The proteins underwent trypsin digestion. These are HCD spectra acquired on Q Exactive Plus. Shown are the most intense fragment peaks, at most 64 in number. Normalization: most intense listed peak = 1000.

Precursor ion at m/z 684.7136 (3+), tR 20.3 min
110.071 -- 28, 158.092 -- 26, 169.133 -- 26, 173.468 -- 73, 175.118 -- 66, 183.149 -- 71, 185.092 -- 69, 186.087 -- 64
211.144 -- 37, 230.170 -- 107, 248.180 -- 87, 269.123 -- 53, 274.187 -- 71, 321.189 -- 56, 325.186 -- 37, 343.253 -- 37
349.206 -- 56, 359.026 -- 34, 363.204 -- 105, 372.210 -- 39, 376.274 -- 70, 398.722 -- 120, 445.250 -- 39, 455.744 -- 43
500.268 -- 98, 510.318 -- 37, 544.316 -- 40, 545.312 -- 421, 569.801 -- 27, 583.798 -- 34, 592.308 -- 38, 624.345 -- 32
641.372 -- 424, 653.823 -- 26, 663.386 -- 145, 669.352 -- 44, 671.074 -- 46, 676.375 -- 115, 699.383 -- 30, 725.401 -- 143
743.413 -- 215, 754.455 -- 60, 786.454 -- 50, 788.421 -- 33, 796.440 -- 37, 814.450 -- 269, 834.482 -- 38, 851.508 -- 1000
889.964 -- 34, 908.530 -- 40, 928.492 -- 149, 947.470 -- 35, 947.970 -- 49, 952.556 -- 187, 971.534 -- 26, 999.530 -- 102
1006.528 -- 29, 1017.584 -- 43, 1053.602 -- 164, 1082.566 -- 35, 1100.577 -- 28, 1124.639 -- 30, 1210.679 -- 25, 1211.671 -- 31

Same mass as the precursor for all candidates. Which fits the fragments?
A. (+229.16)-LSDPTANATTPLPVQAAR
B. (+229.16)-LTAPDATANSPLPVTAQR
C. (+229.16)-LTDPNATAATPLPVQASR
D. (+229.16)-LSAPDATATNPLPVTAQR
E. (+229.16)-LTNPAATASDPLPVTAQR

Option A, (+229.16)-LSDPTANATTPLPVQAAR.

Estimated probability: 99%
Peak identities: [(158.092, "y1-NH3"), (175.118, "y1"), (183.149, "internal-PL-CO"), (186.087, "internal-AN"), (211.144, "internal-PL"), (230.170, "tag ion"), (321.189, "y6 2+"), (325.186, "internal-PVQ"), (343.253, "b1"), (445.250, "y4"), (544.316, "y5"), (545.312, "b3"), (641.372, "y6"), (725.401, "b5-H2O"), (743.413, "b5"), (754.455, "y7"), (786.454, "a6"), (796.440, "b6-H2O"), (814.450, "b6"), (834.482, "y8-NH3"), (851.508, "y8"), (928.492, "b7"), (952.556, "y9"), (971.534, "a8"), (999.530, "b8"), (1053.602, "y10"), (1082.566, "b9-H2O"), (1100.577, "b9"), (1124.639, "y11")]